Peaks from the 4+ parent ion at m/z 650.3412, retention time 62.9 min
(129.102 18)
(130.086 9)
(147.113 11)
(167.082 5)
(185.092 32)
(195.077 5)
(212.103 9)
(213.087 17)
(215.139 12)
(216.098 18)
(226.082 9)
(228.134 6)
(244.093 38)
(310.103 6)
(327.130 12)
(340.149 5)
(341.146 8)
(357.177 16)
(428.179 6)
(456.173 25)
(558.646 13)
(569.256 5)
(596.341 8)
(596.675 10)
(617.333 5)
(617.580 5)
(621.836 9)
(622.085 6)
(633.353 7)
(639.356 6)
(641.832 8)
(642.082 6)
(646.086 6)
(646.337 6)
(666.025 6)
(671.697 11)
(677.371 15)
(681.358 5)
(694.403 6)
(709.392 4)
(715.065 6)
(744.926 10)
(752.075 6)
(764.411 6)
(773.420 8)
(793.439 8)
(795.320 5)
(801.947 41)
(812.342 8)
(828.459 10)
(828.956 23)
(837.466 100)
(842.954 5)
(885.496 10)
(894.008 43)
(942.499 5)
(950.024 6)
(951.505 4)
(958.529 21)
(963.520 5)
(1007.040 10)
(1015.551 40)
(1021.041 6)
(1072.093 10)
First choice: DPNEINEIANTNSRQNIRKMIK
How sure: 0.99
Calculated mass: 2597.3344 Da; Protein: Ribosomal protein L19 (LOC113496638, A0A7E5VTX2); Location: 25-46; Protein's organism: Trichoplusia ni
Assignments: y1-H2O (129.102), y1-NH3 (130.086), y1 (147.113), a2 (185.092), b2-H2O (195.077), PN internal (212.103), b2 (213.087), NT internal (216.098), NE-H2O internal (226.082), IN internal (228.134), NE internal (244.093), b3-NH3 (310.103), b3 (327.130), PNE internal (341.146), NEI internal (357.177), a4 (428.179), b4 (456.173), y14^3 (558.646), b5 (569.256), y15^3 (596.341), y15^3 isotope (596.675), y16^3 (639.356), parent-NH3^4 (646.086), parent-NH3^4 isotope (646.337), y17^3 (677.371), y11^2 (694.403), y18^3 (715.065), y12^2 (744.926), y13-NH3^2 (793.439), b7-NH3 (795.320), y13^2 (801.947), b7 (812.342), y14-NH3^2 (828.956), y14^2 (837.466), y15-NH3^2 (885.496), y15^2 (894.008), y16-NH3^2 (950.024), y16^2 (958.529), y17-NH3^2 (1007.040), y17^2 (1015.551), y18^2 (1072.093)

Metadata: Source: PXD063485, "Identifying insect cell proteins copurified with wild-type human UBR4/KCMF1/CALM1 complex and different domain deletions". The sample is from Trichoplusia ni. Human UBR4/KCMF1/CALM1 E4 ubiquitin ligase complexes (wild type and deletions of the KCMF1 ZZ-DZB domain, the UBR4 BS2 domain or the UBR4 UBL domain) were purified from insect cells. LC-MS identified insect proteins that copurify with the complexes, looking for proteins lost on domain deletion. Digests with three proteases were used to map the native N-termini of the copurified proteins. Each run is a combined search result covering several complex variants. Experimental condition: strain: High Five cells; material: purified recombinant human UBR4/KCMF1/CALM1 complex with copurified insect proteins; extract: HisTrap affinity and size-exclusion purification. Enzyme used for proteolysis: Asp-N. Instrument: Orbitrap Exploris 480, HCD.